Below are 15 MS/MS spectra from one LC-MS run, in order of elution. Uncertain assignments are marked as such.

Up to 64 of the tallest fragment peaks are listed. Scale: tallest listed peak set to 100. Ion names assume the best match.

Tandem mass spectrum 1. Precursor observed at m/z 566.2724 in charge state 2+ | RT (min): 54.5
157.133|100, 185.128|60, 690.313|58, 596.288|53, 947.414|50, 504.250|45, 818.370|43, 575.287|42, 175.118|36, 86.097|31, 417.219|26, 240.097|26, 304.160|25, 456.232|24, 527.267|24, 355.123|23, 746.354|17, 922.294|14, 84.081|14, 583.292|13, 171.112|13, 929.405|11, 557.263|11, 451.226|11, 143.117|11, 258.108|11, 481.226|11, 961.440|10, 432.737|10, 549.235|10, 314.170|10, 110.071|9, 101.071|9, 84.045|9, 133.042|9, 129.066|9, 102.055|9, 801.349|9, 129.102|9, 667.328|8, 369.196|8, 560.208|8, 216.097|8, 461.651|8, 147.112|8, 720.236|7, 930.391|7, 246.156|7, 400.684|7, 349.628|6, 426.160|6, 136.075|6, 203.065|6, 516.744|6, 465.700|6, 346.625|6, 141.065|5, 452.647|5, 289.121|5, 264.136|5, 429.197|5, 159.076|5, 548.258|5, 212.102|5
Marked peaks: 157.133 [a2] | 185.128 [b2] | 690.313 [y7] | 947.414 [y9] | 504.250 [y5] | 818.370 [y8] | 575.287 [y6] | 175.118 [y1] | 86.097 [imm L/I] | 417.219 [y4] | 240.097 [internal-EQ-H2O] | 929.405 [y9-H2O] | 258.108 [internal-EQ] | 314.170 [b3] | 101.071 [imm Q] | 84.045 [imm E-H2O] | 102.055 [imm E] | 801.349 [y8-NH3] | 216.097 [internal-ASG] | 930.391 [y9-NH3] | 246.156 [y2] | 400.684 [y8-H2O++] | 465.700 [y9-NH3++] | 141.065 [internal-AS-H2O] | 159.076 [internal-AS]
Peptide candidates:
1. AIEQDASGNAR | secure, 99%

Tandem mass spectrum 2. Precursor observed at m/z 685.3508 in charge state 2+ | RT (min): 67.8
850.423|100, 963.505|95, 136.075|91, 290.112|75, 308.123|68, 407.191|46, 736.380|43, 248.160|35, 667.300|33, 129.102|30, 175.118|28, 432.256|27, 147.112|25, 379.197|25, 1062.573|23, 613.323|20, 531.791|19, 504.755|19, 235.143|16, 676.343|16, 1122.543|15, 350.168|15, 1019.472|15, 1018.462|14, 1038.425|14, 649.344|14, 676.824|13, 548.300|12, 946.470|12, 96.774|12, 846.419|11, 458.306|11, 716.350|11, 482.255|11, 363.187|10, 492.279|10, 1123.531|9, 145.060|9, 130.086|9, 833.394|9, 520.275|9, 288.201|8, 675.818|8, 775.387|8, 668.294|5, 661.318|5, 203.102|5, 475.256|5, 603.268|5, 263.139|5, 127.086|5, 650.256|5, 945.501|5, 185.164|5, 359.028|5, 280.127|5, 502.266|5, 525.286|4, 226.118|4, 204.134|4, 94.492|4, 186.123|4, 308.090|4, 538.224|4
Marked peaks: 850.423 [y7] | 963.505 [y8] | 136.075 [imm Y] | 290.112 [b3-H2O] | 308.123 [b3] | 407.191 [b4] | 736.380 [y6] | 248.160 [y2] | 129.102 [y1-H2O] | 147.112 [y1] | 379.197 [a4] | 1062.573 [y9] | 613.323 [y10++] | 531.791 [y9++] | 235.143 [internal-YV-CO] | 676.343 [prec-H2O++] | 1122.543 [b10] | 350.168 [internal-SYV] | 649.344 [y5] | 548.300 [y4] | 482.255 [y8++] | 363.187 [y3] | 492.279 [a5] | 145.060 [b2] | 130.086 [y1-NH3] | 833.394 [y7-NH3] | 520.275 [b5] | 263.139 [internal-YV] | 945.501 [y8-H2O] | 280.127 [a3] | 502.266 [b5-H2O]
Peptide candidates:
1. GSYVLNSTK(cam)DTK | favoured, 75%
2. something unlisted | outside chance, 25%

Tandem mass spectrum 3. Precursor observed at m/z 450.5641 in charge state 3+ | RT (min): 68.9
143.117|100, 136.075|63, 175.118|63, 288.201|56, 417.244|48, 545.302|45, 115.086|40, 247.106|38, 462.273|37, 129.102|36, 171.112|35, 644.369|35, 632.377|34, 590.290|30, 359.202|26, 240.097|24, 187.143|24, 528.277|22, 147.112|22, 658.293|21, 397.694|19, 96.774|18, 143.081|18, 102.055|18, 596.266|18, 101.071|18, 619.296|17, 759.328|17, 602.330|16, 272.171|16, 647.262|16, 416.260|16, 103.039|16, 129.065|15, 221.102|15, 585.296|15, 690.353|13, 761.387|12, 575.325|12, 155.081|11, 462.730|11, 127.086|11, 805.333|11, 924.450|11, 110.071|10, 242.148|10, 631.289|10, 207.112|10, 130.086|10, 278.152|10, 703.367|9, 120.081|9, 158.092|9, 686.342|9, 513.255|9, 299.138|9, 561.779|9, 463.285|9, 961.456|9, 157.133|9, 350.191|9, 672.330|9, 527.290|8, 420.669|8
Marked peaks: 143.117 [a2] | 136.075 [imm Y] | 175.118 [y1] | 171.112 [b2] | 590.290 [y10++] | 101.071 [imm Q] | 690.353 [y5] | 761.387 [y6] | 575.325 [y4] | 462.730 [y7++] | 924.450 [y7] | 158.092 [y1-NH3] | 513.255 [y8++] | 561.779 [y9++]
Peptide candidates:
1. GIGPTYADK(cam)SQR | favoured, 70%
2. something unlisted | outside chance, 30%

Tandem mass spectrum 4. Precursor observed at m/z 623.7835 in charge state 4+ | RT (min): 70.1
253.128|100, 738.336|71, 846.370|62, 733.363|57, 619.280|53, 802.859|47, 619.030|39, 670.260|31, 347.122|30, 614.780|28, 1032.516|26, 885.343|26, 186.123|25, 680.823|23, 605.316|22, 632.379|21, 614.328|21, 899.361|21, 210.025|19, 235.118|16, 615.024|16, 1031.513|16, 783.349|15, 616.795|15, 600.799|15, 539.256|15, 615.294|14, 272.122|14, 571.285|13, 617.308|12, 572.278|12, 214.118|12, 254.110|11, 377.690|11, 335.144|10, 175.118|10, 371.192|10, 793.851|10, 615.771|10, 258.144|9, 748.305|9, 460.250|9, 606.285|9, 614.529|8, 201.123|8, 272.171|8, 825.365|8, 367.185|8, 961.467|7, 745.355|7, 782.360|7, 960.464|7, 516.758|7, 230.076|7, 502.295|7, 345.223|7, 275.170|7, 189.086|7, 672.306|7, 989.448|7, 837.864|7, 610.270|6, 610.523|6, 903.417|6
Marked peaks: 738.336 [y12++] | 846.370 [y14++] | 619.280 [prec-NH3++++] | 802.859 [y13++] | 619.030 [prec-H2O++++] | 670.260 [b6-NH3] | 680.823 [y11++] | 783.349 [b7-NH3] | 616.795 [y10++] | 335.144 [b6-H2O++] | 793.851 [y13-H2O++] | 258.144 [y2-NH3] | 782.360 [b7-H2O] | 502.295 [y4] | 275.170 [y2] | 672.306 [y11-NH3++] | 989.448 [y8] | 837.864 [y14-NH3++]
Peptide candidates:
1. QEKEGDLSEDQSRDEQDQVQK via the M+1 peak | secure, 98%

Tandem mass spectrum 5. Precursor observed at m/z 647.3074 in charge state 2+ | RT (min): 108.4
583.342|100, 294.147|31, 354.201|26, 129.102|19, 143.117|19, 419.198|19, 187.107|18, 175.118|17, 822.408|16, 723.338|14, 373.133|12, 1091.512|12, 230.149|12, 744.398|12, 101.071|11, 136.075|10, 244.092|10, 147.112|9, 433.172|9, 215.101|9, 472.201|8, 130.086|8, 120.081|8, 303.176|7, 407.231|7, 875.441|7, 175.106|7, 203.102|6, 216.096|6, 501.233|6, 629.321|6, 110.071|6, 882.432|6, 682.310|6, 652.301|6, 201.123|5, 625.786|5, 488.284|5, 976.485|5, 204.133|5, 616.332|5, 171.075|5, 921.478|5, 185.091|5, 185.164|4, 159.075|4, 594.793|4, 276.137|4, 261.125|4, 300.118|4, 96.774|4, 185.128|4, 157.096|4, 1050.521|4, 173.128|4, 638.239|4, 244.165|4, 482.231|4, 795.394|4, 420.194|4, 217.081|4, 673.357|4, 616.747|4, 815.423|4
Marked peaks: 175.118 [y1] | 1091.512 [y9] | 744.398 [y6] | 101.071 [imm Q] | 875.441 [y7] | 175.106 [a2] | 203.102 [b2] | 488.284 [y4] | 976.485 [y8] | 185.091 [b2-H2O] | 300.118 [b3-H2O]
Peptide candidates:
1. TTDTMQQALER | probable, 90%

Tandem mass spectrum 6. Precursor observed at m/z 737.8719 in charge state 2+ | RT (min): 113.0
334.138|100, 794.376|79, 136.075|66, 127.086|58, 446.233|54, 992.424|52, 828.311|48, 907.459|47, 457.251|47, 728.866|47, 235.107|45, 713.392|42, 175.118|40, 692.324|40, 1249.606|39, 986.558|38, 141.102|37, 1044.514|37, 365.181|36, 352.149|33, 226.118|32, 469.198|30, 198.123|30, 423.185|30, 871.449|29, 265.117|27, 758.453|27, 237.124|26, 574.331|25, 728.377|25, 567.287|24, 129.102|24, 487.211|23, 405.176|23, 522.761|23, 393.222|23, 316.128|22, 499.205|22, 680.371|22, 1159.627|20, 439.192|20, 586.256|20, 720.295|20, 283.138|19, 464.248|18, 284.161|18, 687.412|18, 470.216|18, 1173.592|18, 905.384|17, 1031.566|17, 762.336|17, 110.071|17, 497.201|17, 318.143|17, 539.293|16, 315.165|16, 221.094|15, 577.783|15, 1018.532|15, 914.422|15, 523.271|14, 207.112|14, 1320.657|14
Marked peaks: 334.138 [internal-DFA] | 794.376 [y7] | 907.459 [y8] | 728.866 [prec-NH3++] | 175.118 [y1] | 1044.514 [y9] | 567.287 [b5] | 522.761 [y9++] | 393.222 [y3] | 680.371 [b6] | 284.161 [b3-H2O] | 110.071 [imm H] | 539.293 [a5] | 577.783 [y10-H2O++]
Peptide candidates:
1. STIQHLGTQDFAR via the M+1 peak | favoured, 75%
2. something unlisted | outside chance, 25%

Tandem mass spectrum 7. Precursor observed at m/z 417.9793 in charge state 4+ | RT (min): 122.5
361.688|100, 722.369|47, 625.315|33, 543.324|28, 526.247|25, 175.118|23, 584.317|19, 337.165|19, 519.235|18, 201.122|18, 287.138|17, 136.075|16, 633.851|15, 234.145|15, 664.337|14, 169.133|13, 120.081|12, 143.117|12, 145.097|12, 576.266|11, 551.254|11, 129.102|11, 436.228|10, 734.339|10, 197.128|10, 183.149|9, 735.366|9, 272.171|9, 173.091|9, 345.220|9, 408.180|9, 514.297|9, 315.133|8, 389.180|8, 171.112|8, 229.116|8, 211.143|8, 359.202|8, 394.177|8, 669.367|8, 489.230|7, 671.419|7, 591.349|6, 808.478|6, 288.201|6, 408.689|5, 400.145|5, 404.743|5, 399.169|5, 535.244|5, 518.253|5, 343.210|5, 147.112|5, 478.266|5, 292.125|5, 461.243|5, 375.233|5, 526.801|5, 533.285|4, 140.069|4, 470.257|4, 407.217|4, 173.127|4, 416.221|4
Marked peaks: 543.324 [y5] | 175.118 [y1] | 584.317 [y10++] | 201.122 [a2] | 633.851 [y11++] | 272.171 [y5++] | 345.220 [y3] | 229.116 [b2] | 669.367 [y12++] | 671.419 [y6] | 808.478 [y7] | 288.201 [y2] | 404.743 [y7++] | 526.801 [y9++] | 470.257 [y8++]
Peptide candidates:
1. VETAVDLMHKPTGIR via the M+2 peak | secure, 99%

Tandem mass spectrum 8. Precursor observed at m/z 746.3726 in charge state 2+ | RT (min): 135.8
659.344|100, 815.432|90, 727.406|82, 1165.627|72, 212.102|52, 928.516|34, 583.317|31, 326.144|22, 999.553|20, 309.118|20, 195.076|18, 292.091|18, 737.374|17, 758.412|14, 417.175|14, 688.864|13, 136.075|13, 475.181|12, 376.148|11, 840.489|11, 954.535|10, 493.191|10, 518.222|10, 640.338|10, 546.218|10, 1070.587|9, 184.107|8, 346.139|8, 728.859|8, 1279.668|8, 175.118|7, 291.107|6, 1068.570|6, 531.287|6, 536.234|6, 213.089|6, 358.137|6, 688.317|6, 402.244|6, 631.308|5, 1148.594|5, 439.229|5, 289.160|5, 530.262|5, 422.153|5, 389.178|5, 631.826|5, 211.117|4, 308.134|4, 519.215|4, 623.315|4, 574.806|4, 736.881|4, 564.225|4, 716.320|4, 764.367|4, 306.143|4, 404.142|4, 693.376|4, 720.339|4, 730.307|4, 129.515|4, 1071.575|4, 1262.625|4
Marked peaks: 659.344 [y7] | 815.432 [y9] | 928.516 [y10] | 999.553 [y11] | 758.412 [y8] | 136.075 [imm Y] | 475.181 [b4-H2O] | 493.191 [b4] | 546.218 [b5-H2O] | 1070.587 [y12] | 175.118 [y1] | 536.234 [a5] | 422.153 [b3] | 564.225 [b5] | 716.320 [b7-H2O] | 306.143 [internal-YAA] | 404.142 [b3-H2O]
Peptide candidates:
1. ET(fo)YAALGVPTGSAAR | uncertain, 60%
2. (fo)-ETYAALGVPTGSAAR | outside chance, 10%
3. something unlisted | outside chance, 30%
The fragments leave the site open.

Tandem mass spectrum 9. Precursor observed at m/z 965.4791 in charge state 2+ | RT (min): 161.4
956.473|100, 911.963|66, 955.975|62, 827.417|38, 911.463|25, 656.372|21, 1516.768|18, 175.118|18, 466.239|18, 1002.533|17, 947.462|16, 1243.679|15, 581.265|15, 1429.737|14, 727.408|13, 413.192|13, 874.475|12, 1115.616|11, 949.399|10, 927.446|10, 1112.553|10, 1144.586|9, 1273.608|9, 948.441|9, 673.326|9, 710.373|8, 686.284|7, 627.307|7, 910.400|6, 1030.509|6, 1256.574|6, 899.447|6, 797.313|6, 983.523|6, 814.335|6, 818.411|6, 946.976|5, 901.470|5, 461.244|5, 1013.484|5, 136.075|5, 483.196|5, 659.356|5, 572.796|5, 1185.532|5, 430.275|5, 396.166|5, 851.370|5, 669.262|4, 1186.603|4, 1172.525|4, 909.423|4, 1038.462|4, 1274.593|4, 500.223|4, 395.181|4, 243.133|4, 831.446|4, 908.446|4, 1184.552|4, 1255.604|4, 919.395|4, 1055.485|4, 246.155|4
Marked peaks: 956.473 [prec-NH3++] | 955.975 [prec-H2O++] | 827.417 [y16++] | 656.372 [y6] | 1516.768 [y15] | 175.118 [y1] | 1002.533 [y9] | 1243.679 [y12] | 1429.737 [y14] | 727.408 [y7] | 413.192 [b3] | 874.475 [y8] | 1115.616 [y10] | 686.284 [b6] | 910.400 [b9-NH3] | 1256.574 [b12-NH3] | 797.313 [b8-NH3] | 818.411 [y16-H2O++] | 483.196 [b4-NH3] | 1185.532 [b11-NH3] | 430.275 [y4] | 396.166 [b3-NH3] | 669.262 [b6-NH3] | 909.423 [b9-H2O] | 1038.462 [b10-NH3] | 500.223 [b4] | 395.181 [b3-H2O] | 1184.552 [b11-H2O] | 1055.485 [b10] | 246.155 [y2]
Peptide candidates:
1. QFHSGEGAIQFAPEAIAR via the M+1 peak | secure, 99%

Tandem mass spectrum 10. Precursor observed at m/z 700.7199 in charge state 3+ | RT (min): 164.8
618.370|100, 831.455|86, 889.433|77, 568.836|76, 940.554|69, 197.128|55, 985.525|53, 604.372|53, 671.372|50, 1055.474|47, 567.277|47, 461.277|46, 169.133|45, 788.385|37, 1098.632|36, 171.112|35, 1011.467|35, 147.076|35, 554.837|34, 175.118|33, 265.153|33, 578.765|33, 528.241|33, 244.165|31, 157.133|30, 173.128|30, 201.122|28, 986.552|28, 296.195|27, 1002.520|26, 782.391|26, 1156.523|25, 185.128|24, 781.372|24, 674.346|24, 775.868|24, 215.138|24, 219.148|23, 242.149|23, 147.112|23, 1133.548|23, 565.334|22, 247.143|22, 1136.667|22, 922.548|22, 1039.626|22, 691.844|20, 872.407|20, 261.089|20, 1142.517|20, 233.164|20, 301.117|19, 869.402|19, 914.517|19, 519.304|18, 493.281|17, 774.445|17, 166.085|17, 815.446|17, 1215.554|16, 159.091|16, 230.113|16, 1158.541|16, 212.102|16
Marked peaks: 889.433 [y8] | 788.385 [y7] | 1098.632 [b12] | 171.112 [b2] | 244.165 [y2] | 1002.520 [y9] | 674.346 [y6] | 242.149 [b3] | 147.112 [y1] | 872.407 [y8-NH3] | 914.517 [b10] | 493.281 [b11++]
Peptide candidates:
1. AVAIMKAASAALITNTNSQPK | probable, 85%
2. something unlisted | outside chance, 15%

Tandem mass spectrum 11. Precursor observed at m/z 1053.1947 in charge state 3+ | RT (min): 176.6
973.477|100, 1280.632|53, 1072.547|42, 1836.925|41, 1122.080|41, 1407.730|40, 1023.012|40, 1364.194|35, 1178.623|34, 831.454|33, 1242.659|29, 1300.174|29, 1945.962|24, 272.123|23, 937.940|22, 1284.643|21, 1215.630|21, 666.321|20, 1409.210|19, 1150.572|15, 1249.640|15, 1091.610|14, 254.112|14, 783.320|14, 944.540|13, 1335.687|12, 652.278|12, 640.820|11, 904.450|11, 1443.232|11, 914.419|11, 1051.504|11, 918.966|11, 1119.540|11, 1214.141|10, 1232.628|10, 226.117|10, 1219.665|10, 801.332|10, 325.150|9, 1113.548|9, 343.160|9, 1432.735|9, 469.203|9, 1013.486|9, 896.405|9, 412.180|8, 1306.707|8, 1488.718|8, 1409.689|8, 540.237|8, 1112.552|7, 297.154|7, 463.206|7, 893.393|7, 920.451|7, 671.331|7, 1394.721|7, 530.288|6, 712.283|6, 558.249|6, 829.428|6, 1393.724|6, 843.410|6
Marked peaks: 973.477 [y16++] | 1280.632 [y11] | 1072.547 [y18++] | 1122.080 [y19++] | 1023.012 [y17++] | 1364.194 [y25++] | 1178.623 [y20++] | 1242.659 [y22++] | 1300.174 [y23++] | 1945.962 [y16] | 272.123 [b3] | 666.321 [internal-PYYNK] | 1249.640 [b25++] | 254.112 [b3-H2O] | 783.320 [b10-H2O] | 1335.687 [y24++] | 640.820 [y11++] | 1443.232 [y27++] | 914.419 [b11] | 1214.141 [y21++] | 226.117 [internal-PQ] | 801.332 [b10] | 325.150 [b4-H2O] | 1113.548 [b13 13C] | 343.160 [b4] | 469.203 [b6-H2O] | 1013.486 [b12] | 896.405 [b11-H2O] | 412.180 [b5-H2O] | 1409.689 [b28-NH3++] | 540.237 [b7-H2O] | 1112.552 [b13] | 712.283 [b9-H2O] | 558.249 [b7] | 829.428 [y7]
Peptide candidates:
1. EAAASGADGALVVVPYYNKPPQEGLEAHFR via the M+1 peak | secure, 99%

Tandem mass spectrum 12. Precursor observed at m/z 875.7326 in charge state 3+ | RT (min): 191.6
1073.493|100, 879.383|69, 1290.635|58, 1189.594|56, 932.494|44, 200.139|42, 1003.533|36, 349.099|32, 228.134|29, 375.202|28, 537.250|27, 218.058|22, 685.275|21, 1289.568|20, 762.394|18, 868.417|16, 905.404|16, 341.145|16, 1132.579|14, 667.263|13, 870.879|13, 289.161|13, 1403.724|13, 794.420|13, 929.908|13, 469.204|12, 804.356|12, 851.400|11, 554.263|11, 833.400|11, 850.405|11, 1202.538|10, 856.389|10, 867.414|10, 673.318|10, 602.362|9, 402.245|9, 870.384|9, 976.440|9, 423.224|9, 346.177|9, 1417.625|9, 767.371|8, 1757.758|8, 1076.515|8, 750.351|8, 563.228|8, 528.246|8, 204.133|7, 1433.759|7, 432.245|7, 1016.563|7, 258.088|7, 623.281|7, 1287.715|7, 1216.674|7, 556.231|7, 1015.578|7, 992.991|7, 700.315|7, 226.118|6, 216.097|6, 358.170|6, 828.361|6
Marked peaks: 1073.493 [y9] | 879.383 [y15++] | 200.139 [a2] | 228.134 [b2] | 375.202 [b3] | 537.250 [y9++] | 685.275 [internal-PN(deam)QQSE] | 1289.568 [y11] | 868.417 [b8] | 905.404 [y7] | 341.145 [internal-PN(deam)Q] | 870.879 [y15-NH3++] | 929.908 [y16++] | 469.204 [internal-FYTG] | 804.356 [y6] | 554.263 [y4] | 850.405 [b8-H2O] | 1202.538 [y10] | 870.384 [y15-H2O++] | 976.440 [y8] | 423.224 [y3] | 1417.625 [y12] | 767.371 [b7] | 1757.758 [y15] | 528.246 [y9-H2O++] | 556.231 [internal-PN(deam)QQS] | 216.097 [internal-QS]
Peptide candidates:
1. NIFYTGATPN(deam)QQSEPATSYMFEK | favoured, 75%
2. NIFYTGATPNQ(deam)QSEPATSYMFEK | outside chance, 20%
The fragments leave the site open.

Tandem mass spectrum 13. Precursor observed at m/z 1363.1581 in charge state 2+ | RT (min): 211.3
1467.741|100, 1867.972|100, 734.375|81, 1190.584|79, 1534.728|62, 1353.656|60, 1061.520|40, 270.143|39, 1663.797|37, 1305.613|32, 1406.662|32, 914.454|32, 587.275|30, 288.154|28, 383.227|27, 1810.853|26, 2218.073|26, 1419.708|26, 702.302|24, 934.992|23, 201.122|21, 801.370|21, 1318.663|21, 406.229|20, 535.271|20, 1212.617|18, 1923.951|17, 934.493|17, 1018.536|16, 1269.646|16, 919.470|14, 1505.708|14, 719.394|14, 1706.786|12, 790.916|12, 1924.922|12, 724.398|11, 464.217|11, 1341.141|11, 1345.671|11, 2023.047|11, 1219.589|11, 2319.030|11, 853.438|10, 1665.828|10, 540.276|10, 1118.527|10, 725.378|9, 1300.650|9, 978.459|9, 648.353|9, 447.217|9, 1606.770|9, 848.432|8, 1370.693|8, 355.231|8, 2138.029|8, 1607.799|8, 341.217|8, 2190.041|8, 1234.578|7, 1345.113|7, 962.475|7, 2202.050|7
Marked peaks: 1190.584 [y12] | 1534.728 [b15] | 1353.656 [prec-H2O++] | 1061.520 [b10] | 1663.797 [y17] | 1305.613 [y13] | 1406.662 [y14] | 914.454 [b9] | 587.275 [b6] | 1810.853 [y18] | 1419.708 [b14] | 702.302 [b7] | 201.122 [internal-TV] | 801.370 [b8] | 1318.663 [b13] | 406.229 [y4] | 535.271 [y5] | 1923.951 [y19] | 1018.536 [y10] | 919.470 [y9] | 1505.708 [y15] | 719.394 [y7] | 1706.786 [b17] | 1219.589 [b12] | 1300.650 [b13-H2O] | 648.353 [y6] | 1606.770 [y16] | 848.432 [y8] | 2138.029 [y21] | 2190.041 [b22] | 1234.578 [y25++] | 962.475 [y19++]
Peptide candidates:
1. KQTGGDDVLFGTVTN(deam)GDVAEAIESATK via the M+1 peak | probable, 90%

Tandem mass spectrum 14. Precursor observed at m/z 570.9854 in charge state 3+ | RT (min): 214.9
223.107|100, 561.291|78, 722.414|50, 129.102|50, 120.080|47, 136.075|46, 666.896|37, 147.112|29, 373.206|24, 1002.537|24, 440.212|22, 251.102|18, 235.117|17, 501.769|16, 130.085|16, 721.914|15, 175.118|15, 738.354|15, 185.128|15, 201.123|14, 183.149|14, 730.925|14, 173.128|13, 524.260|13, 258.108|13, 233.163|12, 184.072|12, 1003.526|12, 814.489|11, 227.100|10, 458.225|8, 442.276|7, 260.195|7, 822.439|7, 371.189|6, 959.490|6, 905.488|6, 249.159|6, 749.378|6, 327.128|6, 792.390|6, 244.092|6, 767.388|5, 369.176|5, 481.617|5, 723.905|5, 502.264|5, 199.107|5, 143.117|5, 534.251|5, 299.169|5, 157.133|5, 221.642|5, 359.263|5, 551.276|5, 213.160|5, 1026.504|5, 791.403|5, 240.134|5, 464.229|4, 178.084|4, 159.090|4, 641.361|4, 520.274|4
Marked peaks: 223.107 [a2] | 722.414 [y12-NH3++] | 129.102 [y1-H2O] | 136.075 [imm Y] | 666.896 [y11++] | 147.112 [y1] | 251.102 [b2] | 130.085 [y1-NH3] | 721.914 [y12-H2O++] | 730.925 [y12++] | 260.195 [y2] | 299.169 [internal-QGL] | 359.263 [y3] | 213.160 [internal-LV]
Peptide candidates:
1. SYQGLYK(cam)QLVDVLK | outside chance, 35%
2. something unlisted | favoured, 65%

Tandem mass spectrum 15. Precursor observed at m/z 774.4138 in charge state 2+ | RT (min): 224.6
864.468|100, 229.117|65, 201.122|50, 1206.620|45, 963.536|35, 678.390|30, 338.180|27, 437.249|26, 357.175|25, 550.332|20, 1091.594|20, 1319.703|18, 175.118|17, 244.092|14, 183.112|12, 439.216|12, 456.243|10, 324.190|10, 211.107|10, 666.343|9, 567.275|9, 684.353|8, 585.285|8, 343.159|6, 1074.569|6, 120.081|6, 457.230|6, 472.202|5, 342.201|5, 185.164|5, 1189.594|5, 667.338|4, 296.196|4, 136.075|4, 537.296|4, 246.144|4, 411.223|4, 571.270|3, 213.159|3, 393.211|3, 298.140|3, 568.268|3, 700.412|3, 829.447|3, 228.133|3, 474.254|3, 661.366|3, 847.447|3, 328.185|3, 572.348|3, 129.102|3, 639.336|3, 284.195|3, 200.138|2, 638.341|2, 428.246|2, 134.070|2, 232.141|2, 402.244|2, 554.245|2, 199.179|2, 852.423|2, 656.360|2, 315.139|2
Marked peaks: none
Peptide candidates: unassigned

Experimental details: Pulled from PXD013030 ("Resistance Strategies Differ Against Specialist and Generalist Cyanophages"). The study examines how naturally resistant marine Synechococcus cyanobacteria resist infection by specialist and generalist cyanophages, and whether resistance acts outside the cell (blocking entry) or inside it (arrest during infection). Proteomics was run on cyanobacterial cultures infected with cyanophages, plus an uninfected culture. Conditions of this sample: organism: Synechococcus; treatment: cyanophage infection. Digestion protease: trypsin. Instrument and fragmentation method: Q Exactive, HCD.